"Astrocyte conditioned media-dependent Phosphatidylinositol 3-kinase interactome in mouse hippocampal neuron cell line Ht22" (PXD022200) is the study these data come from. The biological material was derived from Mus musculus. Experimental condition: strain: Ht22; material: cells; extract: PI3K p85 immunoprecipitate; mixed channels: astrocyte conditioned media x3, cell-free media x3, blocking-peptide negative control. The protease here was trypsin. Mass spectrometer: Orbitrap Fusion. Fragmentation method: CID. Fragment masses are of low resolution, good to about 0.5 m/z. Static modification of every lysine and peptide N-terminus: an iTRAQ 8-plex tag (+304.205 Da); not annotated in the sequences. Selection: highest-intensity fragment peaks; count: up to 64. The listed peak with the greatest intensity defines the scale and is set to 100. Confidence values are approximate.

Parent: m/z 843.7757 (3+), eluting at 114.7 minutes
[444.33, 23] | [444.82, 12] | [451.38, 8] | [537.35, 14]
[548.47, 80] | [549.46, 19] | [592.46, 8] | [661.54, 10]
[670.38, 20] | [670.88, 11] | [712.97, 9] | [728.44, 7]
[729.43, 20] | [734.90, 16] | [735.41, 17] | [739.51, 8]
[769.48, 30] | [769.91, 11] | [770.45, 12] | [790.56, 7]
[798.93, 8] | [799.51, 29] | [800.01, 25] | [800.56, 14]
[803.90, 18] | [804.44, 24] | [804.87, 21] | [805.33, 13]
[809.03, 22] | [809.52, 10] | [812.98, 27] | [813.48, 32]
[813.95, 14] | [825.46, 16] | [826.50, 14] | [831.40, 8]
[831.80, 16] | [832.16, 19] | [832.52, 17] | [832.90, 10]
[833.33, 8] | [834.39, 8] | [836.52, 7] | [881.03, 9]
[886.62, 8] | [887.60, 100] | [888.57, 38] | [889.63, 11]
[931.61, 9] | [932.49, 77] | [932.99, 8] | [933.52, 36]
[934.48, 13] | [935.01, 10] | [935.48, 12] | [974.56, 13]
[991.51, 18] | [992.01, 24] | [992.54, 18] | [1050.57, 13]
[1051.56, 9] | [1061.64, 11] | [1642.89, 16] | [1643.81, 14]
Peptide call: AMYVYPPNVESSPELPK
Confidence: 0.90
Close rivals: n/a
Mods: only the fixed ones
Calculated monoisotopic mass: 2528.3446 Da
Share of listed intensity explained: 48%
Backbone bonds with an ion: 10 of 16
Measured neutral mass: 2528.305 Da
Order not fixed by the main ion series: A1-Y3, P6-E10
Labelled peaks: {"887.60": "y5", "548.47": "y2", "932.49": "b5", "888.57": "y5 isotope", "769.48": "b4", "799.51": "y12^2+", "812.98": "b12-H2O^2+", "444.33": "y5^2+", "670.38": "b3", "549.46": "y2 isotope", "991.51": "b15^2+", "1642.89": "b12", "734.90": "b10^2+", "1643.81": "b12 isotope", "974.56": "y6", "1061.64": "y7", "661.54": "y3", "935.01": "b14^2+", "881.03": "y13^2+", "451.38": "y1", "790.56": "y4"}